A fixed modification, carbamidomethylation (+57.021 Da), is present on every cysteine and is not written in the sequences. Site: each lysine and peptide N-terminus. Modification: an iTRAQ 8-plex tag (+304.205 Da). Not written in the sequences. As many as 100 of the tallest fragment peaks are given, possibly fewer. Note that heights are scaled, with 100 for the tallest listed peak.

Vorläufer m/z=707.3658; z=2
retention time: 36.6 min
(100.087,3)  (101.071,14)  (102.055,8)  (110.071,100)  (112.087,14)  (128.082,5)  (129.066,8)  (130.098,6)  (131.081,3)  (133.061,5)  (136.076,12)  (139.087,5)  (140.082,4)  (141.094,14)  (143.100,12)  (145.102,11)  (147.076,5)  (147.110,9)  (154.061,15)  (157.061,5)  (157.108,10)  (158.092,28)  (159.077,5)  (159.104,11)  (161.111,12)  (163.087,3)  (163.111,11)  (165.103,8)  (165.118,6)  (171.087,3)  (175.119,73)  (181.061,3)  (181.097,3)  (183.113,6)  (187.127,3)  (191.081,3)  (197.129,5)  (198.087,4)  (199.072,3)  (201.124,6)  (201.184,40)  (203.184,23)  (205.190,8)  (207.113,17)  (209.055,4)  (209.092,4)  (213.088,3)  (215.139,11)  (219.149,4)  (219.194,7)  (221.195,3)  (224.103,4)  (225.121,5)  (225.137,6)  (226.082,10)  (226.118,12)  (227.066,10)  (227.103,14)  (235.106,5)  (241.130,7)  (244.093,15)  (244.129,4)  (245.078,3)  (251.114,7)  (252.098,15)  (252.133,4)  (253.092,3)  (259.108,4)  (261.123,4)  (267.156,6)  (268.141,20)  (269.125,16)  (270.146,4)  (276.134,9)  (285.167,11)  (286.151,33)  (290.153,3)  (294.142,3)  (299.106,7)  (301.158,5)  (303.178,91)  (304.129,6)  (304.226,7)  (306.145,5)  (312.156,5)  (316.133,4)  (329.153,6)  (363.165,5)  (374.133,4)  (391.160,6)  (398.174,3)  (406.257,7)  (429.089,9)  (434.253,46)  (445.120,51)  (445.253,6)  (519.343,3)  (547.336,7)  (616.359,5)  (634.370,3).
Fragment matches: imm(Q) (101.071), imm(E) (102.055), imm(R-NH3) (112.087), y1-H2O+ (157.108), y1-NH3+ (158.092), y1+ (175.119), y2-H2O+ (285.167), y2-NH3+ (286.151), y2+ (303.178), SFQ internal (363.165), FQD internal (391.160), a1+ (406.257), b1+ (434.253), a2+ (519.343), b2+ (547.336), b3-H2O+ (616.359), b3+ (634.370)
Interpretation: ELSSFQDQR
Confidence: very high
Mods: only the fixed ones
Chemical formula: C53[13C]7H96N17[15N]O21
Theoretical neutral mass: 1412.7203 Da
Precursor error: -2.3 ppm
Bonds covered: 5 of 8
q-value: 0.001
Source protein: Meiotic nuclear division protein 1 homolog (Mnd1, F1LWN6)
Position in protein: 126-134

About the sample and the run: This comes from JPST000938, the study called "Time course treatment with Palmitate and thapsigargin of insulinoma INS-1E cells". Organism of origin: Rattus rattus. Digested with trypsin. MS/MS on LTQ Orbitrap Velos, fragmentation by HCD.